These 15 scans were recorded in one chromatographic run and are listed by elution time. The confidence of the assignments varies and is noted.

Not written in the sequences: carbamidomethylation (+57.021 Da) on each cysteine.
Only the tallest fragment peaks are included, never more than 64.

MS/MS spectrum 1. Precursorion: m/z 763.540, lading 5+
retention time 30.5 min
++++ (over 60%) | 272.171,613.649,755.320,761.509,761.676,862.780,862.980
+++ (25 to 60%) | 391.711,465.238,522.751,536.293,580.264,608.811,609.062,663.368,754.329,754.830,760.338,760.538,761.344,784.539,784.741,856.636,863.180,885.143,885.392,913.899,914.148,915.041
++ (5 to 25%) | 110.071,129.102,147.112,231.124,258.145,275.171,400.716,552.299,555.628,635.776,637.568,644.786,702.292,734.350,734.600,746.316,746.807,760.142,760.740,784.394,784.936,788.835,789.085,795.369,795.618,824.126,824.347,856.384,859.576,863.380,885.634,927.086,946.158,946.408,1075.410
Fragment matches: 272.171 -> y2 +RP, 536.293 -> y9 2+, 555.628 -> y14 3+, 663.368 -> b6, 400.716 -> b7 2+ +H, 465.238 -> b8 2+ +E, 522.751 -> b9 2+ +D, 580.264 -> b10 2+ +D, 644.786 -> b11 2+ +E, 1075.410 -> b18 2+, 915.041 -> b23 3+, 391.711 -> b7-H2O 2+, 635.776 -> b11-H2O 2+, 760.142 -> parent-NH3 5+, 110.071 -> imm(H), 760.338 -> parent-NH3 5+ isotope, 760.538 -> parent-NH3 5+ 2nd isotope, 760.740 -> parent-NH3 5+ 3rd isotope
Top candidate: RPSHGKHEDDEDEDEEEDQPRPDHPPQRPSRP
Estimated probability: 0.90
Alternatives: -

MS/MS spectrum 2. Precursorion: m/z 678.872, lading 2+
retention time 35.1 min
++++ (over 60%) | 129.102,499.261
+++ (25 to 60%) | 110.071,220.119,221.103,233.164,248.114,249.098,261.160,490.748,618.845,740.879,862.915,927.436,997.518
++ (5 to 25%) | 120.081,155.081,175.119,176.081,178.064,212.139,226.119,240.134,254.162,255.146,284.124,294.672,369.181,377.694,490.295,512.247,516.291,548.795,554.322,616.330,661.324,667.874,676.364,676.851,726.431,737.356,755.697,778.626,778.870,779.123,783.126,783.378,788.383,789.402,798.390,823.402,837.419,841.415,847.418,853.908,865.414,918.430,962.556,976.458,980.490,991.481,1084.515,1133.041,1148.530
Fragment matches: 175.119 -> y1 +R, 997.518 -> y8, 499.261 -> y8 2+, 548.795 -> y9 2+ +V, 261.160 -> b2 +FL, 980.490 -> y8-NH3, 490.748 -> y8-NH3 2+, 233.164 -> a2, 120.081 -> imm(F)
Top candidate: FLVPPQESQRR
Estimated probability: 0.45
Alternatives: something unlisted (confidence 0.55)

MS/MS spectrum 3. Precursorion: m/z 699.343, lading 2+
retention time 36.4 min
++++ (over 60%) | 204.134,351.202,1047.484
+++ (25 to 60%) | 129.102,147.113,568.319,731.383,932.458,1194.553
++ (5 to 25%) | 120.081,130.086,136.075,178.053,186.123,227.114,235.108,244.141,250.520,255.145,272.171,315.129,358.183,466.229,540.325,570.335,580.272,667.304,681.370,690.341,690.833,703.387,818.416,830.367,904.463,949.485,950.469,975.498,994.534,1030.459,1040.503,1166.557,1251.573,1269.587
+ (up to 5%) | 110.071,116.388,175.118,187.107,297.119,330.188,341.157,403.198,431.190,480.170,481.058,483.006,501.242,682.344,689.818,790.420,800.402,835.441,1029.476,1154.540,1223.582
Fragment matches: 147.113 -> y1 +K, 204.134 -> y2 +G, 351.202 -> y3 +F, 466.229 -> y4 +N(+0.98), 580.272 -> y5 +N, 667.304 -> y6 +S, 830.367 -> y7 +Y, 1040.503 -> y9 +PI, 1154.540 -> y10 +N, 244.141 -> b2 +SR, 358.183 -> b3 +N, 568.319 -> b5 +PI, 731.383 -> b6 +Y, 818.416 -> b7 +S, 932.458 -> b8 +N, 1047.484 -> b9 +N(+0.98), 1194.553 -> b10 +F, 1251.573 -> b11 +G, 129.102 -> y1-H2O, 130.086 -> y1-NH3, 186.123 -> y2-H2O, 187.107 -> y2-NH3, 227.114 -> b2-NH3, 341.157 -> b3-NH3, 800.402 -> b7-H2O, 1029.476 -> b9-H2O, 1030.459 -> b9-NH3, 330.188 -> a3, 540.325 -> a5, 703.387 -> a6, 790.420 -> a7, 904.463 -> a8, 1166.557 -> a10, 1223.582 -> a11, 690.341 -> parent-H2O 2+, 690.833 -> parent-NH3 2+, 480.170 -> int(YSNN(+0.98)), 120.081 -> imm(F), 136.075 -> imm(Y)
Top candidate: SRNPIYSNN(+0.98)FGK
Estimated probability: 0.99
Alternatives: -

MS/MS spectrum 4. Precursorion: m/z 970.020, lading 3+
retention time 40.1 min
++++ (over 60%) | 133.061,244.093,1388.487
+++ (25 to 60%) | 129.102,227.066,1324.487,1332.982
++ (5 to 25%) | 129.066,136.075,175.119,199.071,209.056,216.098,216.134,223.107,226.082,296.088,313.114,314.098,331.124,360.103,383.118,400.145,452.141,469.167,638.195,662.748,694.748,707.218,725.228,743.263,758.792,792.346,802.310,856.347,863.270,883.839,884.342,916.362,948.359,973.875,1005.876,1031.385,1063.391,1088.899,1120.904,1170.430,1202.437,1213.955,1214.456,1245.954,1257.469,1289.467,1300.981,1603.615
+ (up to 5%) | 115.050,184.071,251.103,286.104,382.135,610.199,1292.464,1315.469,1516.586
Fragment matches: 175.119 -> y1 +R, 743.263 -> y5, 856.347 -> y6 +L, 1388.487 -> y10, 694.748 -> y10 2+, 1516.586 -> y11 +K, 758.792 -> y11 2+, 1603.615 -> y12 +S, 802.310 -> y12 2+, 883.839 -> y13 2+ +Y, 948.359 -> y14 2+ +E, 1005.876 -> y15 2+ +D, 1063.391 -> y16 2+ +D, 1120.904 -> y17 2+ +D, 1202.437 -> y18 2+ +Y, 1245.954 -> y19 2+ +S, 1289.467 -> y20 2+ +S, 1332.982 -> y21 2+ +S, 244.093 -> b2 +DQ, 331.124 -> b3 +S, 792.346 -> y6-CH4SO, 1324.487 -> y10-CH4SO, 662.748 -> y10-CH4SO 2+, 916.362 -> y14-CH4SO 2+, 973.875 -> y15-CH4SO 2+, 1031.385 -> y16-CH4SO 2+, 1088.899 -> y17-CH4SO 2+, 1170.430 -> y18-CH4SO 2+, 1213.955 -> y19-CH4SO 2+, 1257.469 -> y20-CH4SO 2+, 1300.981 -> y21-CH4SO 2+, 226.082 -> b2-H2O, 227.066 -> b2-NH3, 313.114 -> b3-H2O, 314.098 -> b3-NH3, 400.145 -> b4-H2O, 216.098 -> a2, 216.134 -> int(SK), 223.107 -> int(SY-CO), 251.103 -> int(SY), 360.103 -> int(DDE), 136.075 -> imm(Y), 884.342 -> y13 2+ isotope, 1214.456 -> y19-CH4SO 2+ isotope
Top candidate: DQSSSYDDDEYSKPCCDLCM(+15.99)CTR
Estimated probability: 0.99
Alternatives: -

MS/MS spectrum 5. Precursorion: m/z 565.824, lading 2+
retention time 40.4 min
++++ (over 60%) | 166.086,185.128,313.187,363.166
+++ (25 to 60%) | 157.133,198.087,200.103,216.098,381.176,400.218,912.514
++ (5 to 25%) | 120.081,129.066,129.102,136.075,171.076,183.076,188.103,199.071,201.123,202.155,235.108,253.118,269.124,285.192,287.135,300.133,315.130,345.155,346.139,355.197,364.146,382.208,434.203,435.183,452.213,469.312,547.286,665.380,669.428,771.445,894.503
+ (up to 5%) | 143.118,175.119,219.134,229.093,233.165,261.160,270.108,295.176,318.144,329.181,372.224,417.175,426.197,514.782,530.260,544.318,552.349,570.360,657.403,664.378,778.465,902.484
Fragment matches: 219.134 -> y2 +LS, 469.312 -> b4, 570.360 -> b5 +T, 669.428 -> b6 +V, 912.514 -> b9 +EGG, 201.123 -> y2-H2O, 552.349 -> b5-H2O, 894.503 -> b9-H2O
Top candidate: KQIVTVEGGLS
Estimated probability: 0.70
Alternatives: something unlisted (confidence 0.30)

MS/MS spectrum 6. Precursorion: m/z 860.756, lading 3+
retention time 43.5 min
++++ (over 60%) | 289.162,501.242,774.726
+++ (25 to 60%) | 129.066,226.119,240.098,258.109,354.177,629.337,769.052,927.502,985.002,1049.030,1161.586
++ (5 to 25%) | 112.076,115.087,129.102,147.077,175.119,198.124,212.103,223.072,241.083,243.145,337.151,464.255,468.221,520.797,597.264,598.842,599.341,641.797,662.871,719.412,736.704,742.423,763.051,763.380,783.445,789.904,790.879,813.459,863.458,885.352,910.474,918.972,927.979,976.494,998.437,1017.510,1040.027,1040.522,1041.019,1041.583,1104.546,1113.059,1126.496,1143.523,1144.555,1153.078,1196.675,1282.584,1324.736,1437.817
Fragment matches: 175.119 -> y1 +R, 289.162 -> y2 +N, 501.242 -> y4 +PD, 629.337 -> y5 +K, 742.423 -> y6 +L, 813.459 -> y7 +A, 927.502 -> y8 +N, 464.255 -> y8 2+, 520.797 -> y9 2+ +L, 1196.675 -> y10 +R, 598.842 -> y10 2+, 1324.736 -> y11 +Q, 662.871 -> y11 2+, 1437.817 -> y12 +I, 719.412 -> y12 2+, 783.445 -> y13 2+ +Q, 863.458 -> y14 2+ +C, 927.979 -> y15 2+ +E, 985.002 -> y16 2+ +N, 1049.030 -> y17 2+ +Q, 1113.059 -> y18 2+ +Q, 1161.586 -> y19 2+ +P, 774.726 -> y19 3+, 258.109 -> b2 +EQ, 1040.027 -> b17 2+, 910.474 -> y8-NH3, 918.972 -> y15-H2O 2+, 976.494 -> y16-NH3 2+, 1040.522 -> y17-NH3 2+, 1104.546 -> y18-NH3 2+, 1153.078 -> y19-NH3 2+, 240.098 -> b2-H2O, 241.083 -> b2-NH3, 337.151 -> b3-H2O, 198.124 -> int(QP-CO), 226.119 -> int(QP), 354.177 -> int(QPQ), 468.221 -> int(PQQN), 597.264 -> int(PQQNE), 599.341 -> y10 2+ isotope, 1041.019 -> y17-NH3 2+ isotope
Top candidate: EQPQQNECQIQRLNALKPDNR isolated at M+1
Estimated probability: 0.85
Alternatives: something unlisted (confidence 0.15)

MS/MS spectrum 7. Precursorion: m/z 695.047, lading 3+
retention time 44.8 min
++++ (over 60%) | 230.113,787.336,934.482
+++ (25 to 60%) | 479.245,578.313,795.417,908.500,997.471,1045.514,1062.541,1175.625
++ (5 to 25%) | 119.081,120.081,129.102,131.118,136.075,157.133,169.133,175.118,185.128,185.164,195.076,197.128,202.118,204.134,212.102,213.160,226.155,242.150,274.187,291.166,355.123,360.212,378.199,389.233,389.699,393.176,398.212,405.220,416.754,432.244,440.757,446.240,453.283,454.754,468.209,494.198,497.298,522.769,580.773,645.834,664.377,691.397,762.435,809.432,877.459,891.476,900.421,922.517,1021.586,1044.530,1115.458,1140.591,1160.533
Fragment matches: 204.134 -> y2 +GK, 291.166 -> y3 +S, 378.199 -> y4 +S, 479.245 -> y5 +T, 578.313 -> y6 +V, 691.397 -> y7 +I, 762.435 -> y8 +A, 877.459 -> y9 +D, 934.482 -> y10 +G, 1062.541 -> y11 +Q, 1175.625 -> y12 +L, 197.128 -> b2 +VP, 453.283 -> b4 +KQ, 664.377 -> b6 +PN, 795.417 -> b7 +M, 398.212 -> b7 2+, 908.500 -> b8 +I, 454.754 -> b8 2+, 1021.586 -> b9 +L, 129.102 -> y1-H2O, 1044.530 -> y11-H2O, 1045.514 -> y11-NH3, 522.769 -> y11-H2O 2+, 389.699 -> b7-NH3 2+, 891.476 -> b8-NH3, 446.240 -> b8-NH3 2+, 169.133 -> a2, 157.133 -> int(AI-CO), 185.128 -> int(AI), 185.164 -> int(IV-CO), 212.102 -> int(PN), 213.160 -> int(IV), 226.155 -> int(PK), 242.150 -> int(LQ)
Top candidate: VPKQPNMILQGDAIVTSSGK
Estimated probability: 0.99
Alternatives: -

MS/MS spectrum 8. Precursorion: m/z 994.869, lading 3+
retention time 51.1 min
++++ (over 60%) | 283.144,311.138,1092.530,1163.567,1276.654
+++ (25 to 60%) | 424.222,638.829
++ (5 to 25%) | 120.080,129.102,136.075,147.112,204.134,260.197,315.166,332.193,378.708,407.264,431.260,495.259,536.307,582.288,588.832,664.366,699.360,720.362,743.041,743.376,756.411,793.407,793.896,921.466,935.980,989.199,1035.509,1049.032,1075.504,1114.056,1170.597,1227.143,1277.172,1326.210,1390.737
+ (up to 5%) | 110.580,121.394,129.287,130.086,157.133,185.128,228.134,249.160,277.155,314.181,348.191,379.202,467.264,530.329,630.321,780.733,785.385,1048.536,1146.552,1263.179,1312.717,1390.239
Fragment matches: 147.112 -> y1 +K, 204.134 -> y2 +G, 332.193 -> y3 +Q, 431.260 -> y4 +V, 530.329 -> y5 +V, 756.411 -> b6, 378.708 -> b6 2+, 588.832 -> b10 2+, 935.980 -> b16 2+, 1048.536 -> b18 2+ +PQ, 1114.056 -> b19 2+ +M, 1170.597 -> b20 2+ +I, 1227.143 -> b21 2+ +I, 1326.210 -> b23 2+ +VV, 1390.239 -> b24 2+ +Q, 129.102 -> y1-H2O, 130.086 -> y1-NH3, 314.181 -> y3-H2O, 315.166 -> y3-NH3, 989.199 -> parent-NH3 3+, 136.075 -> imm(Y), 1049.032 -> b18 2+ isotope, 1390.737 -> b24 2+ isotope
Top candidate: RTLNRN(+0.98)GLHLPSYSPYPQMIIVVQGK
Estimated probability: 0.85
Alternatives: something unlisted (confidence 0.15)

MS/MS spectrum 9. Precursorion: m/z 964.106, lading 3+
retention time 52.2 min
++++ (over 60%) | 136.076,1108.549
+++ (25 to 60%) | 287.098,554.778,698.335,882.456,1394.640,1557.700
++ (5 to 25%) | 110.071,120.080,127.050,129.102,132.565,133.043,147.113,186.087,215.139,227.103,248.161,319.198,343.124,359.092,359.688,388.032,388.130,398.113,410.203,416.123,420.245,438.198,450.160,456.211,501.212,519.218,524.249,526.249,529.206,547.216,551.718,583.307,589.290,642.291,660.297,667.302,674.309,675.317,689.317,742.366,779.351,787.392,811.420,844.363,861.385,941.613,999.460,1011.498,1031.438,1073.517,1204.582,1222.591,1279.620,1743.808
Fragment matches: 147.113 -> y1 +K, 248.161 -> y2 +T, 319.198 -> y3 +A, 420.245 -> y4 +T, 583.307 -> y5 +Y, 698.335 -> y6 +D, 811.420 -> y7 +L, 882.456 -> y8 +A, 1011.498 -> y9 +E, 1108.549 -> y10 +P, 554.778 -> y10 2+, 1222.591 -> y11 +N, 1279.620 -> y12 +G, 1394.640 -> y13 +N(+0.98), 1557.700 -> y14 +Y, 779.351 -> y14 2+, 547.216 -> b5, 660.297 -> b6 +I, 861.385 -> b8 +NS, 129.102 -> y1-H2O, 1204.582 -> y11-H2O, 689.317 -> y13-NH3 2+, 416.123 -> b4-H2O, 529.206 -> b5-H2O, 642.291 -> b6-H2O, 1031.438 -> b10-H2O, 186.087 -> int(NA), 227.103 -> int(PE), 287.098 -> int(N(+0.98)GN), 450.160 -> int(YN(+0.98)GN), 526.249 -> int(PEALD), 133.043 -> imm(C(cam)), 136.076 -> imm(Y)
Top candidate: EGSCIINSTSVNAYN(+0.98)GNPEALDYTATK
Estimated probability: 0.90
Alternatives: -

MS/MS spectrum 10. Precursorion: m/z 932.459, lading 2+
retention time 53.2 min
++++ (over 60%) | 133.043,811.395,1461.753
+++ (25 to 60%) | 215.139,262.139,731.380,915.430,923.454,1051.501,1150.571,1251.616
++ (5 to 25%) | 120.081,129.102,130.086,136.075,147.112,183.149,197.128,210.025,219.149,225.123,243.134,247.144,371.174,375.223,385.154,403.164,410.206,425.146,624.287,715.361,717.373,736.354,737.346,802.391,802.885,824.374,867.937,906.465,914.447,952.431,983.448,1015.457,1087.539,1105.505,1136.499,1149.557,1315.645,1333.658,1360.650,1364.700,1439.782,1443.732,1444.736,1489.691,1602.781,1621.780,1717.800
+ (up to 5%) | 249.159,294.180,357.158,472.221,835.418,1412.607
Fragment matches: no ion series assigned
Top candidate: not identified

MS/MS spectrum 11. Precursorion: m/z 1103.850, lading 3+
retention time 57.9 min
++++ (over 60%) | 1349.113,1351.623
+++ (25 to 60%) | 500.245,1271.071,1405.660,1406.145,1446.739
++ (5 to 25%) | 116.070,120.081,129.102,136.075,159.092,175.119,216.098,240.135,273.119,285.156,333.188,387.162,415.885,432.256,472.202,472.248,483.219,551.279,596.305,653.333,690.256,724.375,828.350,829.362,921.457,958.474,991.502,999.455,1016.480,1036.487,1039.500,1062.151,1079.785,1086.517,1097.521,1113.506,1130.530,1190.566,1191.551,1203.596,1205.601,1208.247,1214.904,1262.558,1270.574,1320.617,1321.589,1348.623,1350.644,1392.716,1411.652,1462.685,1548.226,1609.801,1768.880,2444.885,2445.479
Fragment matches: 175.119 -> y1 +R, 333.188 -> y3 +SA, 432.256 -> y4 +V, 991.502 -> y9, 1446.739 -> y13, 1609.801 -> y14 +Y, 1039.500 -> y18 2+, 1271.071 -> y22 2+, 1320.617 -> y23 2+ +V, 1349.113 -> y24 2+ +G, 1405.660 -> y25 2+ +L, 216.098 -> b2 +NT, 273.119 -> b3 +G, 387.162 -> b4 +N, 500.245 -> b5 +L, 1262.558 -> y22-NH3 2+, 483.219 -> b5-NH3, 596.305 -> b6-NH3, 653.333 -> b7-NH3, 472.248 -> a5, 285.156 -> int(GNL), 120.081 -> imm(F), 136.075 -> imm(Y)
Top candidate: NTGNLLGVCGMN(+0.98)YFASYPTKEESETLVSAR
Estimated probability: 0.70
Alternatives: something unlisted (confidence 0.30)

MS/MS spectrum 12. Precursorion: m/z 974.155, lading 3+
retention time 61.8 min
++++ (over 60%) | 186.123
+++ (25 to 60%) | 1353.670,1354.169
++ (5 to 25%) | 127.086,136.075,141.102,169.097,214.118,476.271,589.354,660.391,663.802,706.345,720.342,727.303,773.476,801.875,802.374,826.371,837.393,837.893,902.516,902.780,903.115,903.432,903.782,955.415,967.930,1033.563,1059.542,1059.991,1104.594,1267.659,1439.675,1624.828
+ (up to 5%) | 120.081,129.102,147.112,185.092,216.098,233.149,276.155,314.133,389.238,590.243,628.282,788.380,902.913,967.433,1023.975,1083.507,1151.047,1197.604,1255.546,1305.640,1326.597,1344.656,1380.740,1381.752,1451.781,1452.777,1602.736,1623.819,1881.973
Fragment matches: 147.112 -> y1 +K, 276.155 -> y2 +E, 389.238 -> y3 +L, 476.271 -> y4 +S, 589.354 -> y5 +L, 660.391 -> y6 +A, 773.476 -> y7 +L, 902.516 -> y8 +E, 1033.563 -> y9 +M, 1104.594 -> y10 +A, 1267.659 -> y11 +Y, 1380.740 -> y12 +L, 1451.781 -> y13 +A, 1623.819 -> y15 +GD, 902.780 -> y24 3+, 214.118 -> b2 +NV, 129.102 -> y1-H2O, 1344.656 -> y24-H2O 2+, 186.123 -> a2, 185.092 -> int(PS), 314.133 -> int(PSE), 590.243 -> int(PSEFE), 727.303 -> int(PSEFEH), 120.081 -> imm(F), 136.075 -> imm(Y), 903.115 -> y24 3+ isotope, 1381.752 -> y12 isotope, 1452.777 -> y13 isotope, 1624.828 -> y15 isotope
Top candidate: NVPSEFEHVEKGDALYAMELALSLEK isolated at M+1
Estimated probability: 0.99
Alternatives: -

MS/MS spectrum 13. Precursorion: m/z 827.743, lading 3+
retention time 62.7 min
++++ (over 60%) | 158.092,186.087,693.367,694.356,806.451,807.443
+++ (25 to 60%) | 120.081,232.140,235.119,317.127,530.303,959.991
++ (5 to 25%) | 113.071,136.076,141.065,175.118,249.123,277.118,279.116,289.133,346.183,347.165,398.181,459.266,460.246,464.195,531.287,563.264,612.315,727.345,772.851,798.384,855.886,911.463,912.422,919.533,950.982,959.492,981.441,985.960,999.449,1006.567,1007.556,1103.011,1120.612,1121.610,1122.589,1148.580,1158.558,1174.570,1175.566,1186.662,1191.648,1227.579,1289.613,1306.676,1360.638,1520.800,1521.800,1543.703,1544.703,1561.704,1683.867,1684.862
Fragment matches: 175.118 -> y1 +R, 232.140 -> y2 +G, 346.183 -> y3 +N, 459.266 -> y4 +L, 530.303 -> y5 +A, 693.367 -> y6 +Y, 806.451 -> y7 +I, 919.533 -> y8 +I, 1006.567 -> y9 +S, 1521.800 -> y14, 1684.862 -> y15 +Y, 911.463 -> y16 2+ +H, 959.991 -> y17 2+ +P, 1148.580 -> y20 2+ +MFV, 186.087 -> b2 +NA, 317.127 -> b3 +M, 464.195 -> b4 +F, 563.264 -> b5 +V, 1174.570 -> b10, 1360.638 -> b12 +N(+0.98)A, 950.982 -> y17-H2O 2+, 772.851 -> b14-H2O 2+, 158.092 -> a2, 289.133 -> a3, 235.119 -> int(PH), 279.116 -> int(MF), 398.181 -> int(PHY), 612.315 -> int(PHYTL), 727.345 -> int(PHYTLN(+0.98)), 120.081 -> imm(F), 136.076 -> imm(Y), 1175.566 -> b10 isotope
Top candidate: NAMFVPHYTLN(+0.98)AN(+0.98)SIIYALNGR
Estimated probability: 0.95
Alternatives: -

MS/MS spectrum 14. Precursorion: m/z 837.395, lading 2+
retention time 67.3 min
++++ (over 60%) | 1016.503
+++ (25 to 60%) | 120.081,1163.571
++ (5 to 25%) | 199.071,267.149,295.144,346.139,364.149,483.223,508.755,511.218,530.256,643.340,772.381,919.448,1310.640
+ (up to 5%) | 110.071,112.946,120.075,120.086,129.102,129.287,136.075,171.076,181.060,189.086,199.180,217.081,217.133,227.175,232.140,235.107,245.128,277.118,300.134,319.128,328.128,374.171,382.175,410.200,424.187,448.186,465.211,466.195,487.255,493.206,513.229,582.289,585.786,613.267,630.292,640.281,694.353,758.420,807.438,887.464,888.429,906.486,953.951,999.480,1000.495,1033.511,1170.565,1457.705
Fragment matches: 530.256 -> y4, 643.340 -> y5 +L, 772.381 -> y6 +E, 919.448 -> y7 +F, 1016.503 -> y8 +P, 508.755 -> y8 2+, 1163.571 -> y9 +F, 582.289 -> y9 2+, 1310.640 -> y10 +F, 1457.705 -> y11 +F, 217.081 -> b2 +ES, 364.149 -> b3 +F, 511.218 -> b4 +F, 513.229 -> y4-NH3, 999.480 -> y8-NH3, 199.071 -> b2-H2O, 346.139 -> b3-H2O, 493.206 -> b4-H2O, 640.281 -> b5-H2O, 189.086 -> a2, 483.223 -> a4, 217.133 -> int(FP-CO), 235.107 -> int(SF), 245.128 -> int(FP), 267.149 -> int(FF-CO), 277.118 -> int(FE), 295.144 -> int(FF), 374.171 -> int(PFE), 382.175 -> int(SFF), 487.255 -> int(PFEL), 120.081 -> imm(F)
Top candidate: ESFFFPFELPREE
Estimated probability: 0.99
Alternatives: -

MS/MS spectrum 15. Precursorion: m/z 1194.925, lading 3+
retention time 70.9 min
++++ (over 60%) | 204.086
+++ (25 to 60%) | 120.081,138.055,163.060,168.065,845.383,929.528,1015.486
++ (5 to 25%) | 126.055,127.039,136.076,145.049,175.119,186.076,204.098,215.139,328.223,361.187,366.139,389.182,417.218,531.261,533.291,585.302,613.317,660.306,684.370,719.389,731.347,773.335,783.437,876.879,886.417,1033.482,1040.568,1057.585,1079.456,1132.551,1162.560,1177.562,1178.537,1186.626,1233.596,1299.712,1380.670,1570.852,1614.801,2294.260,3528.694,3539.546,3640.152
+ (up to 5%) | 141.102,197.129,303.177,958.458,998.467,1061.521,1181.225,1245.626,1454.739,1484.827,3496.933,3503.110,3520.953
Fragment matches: 533.291 -> y5, 719.389 -> y7 +SV, 929.528 -> y9 +PI, 1057.585 -> y10 +Q, 1186.626 -> y11 +E, 1299.712 -> y12 +L, 1570.852 -> y15 +SAI, 215.139 -> b2 +TL, 328.223 -> b3 +I, 1040.568 -> y10-NH3, 585.302 -> y11-NH3 2+, 197.129 -> b2-H2O, 120.081 -> imm(F)
Top candidate: TLIMSDESTESETEQAFLSAILEQPISVSIDAK
Estimated probability: 0.90
Alternatives: -

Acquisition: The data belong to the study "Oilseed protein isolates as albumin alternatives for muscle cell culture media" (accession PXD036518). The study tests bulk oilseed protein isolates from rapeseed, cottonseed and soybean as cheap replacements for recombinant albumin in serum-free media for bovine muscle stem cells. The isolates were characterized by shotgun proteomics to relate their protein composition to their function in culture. Experimental condition: organism: Glycine max; material: soybean protein isolate; extract: alkaline extraction, acid precipitation, soluble at pH 7.2, ultrafiltration 3 kDa. Digest: trypsin. Instrument used: Orbitrap Exploris 480. Fragmentation used: HCD.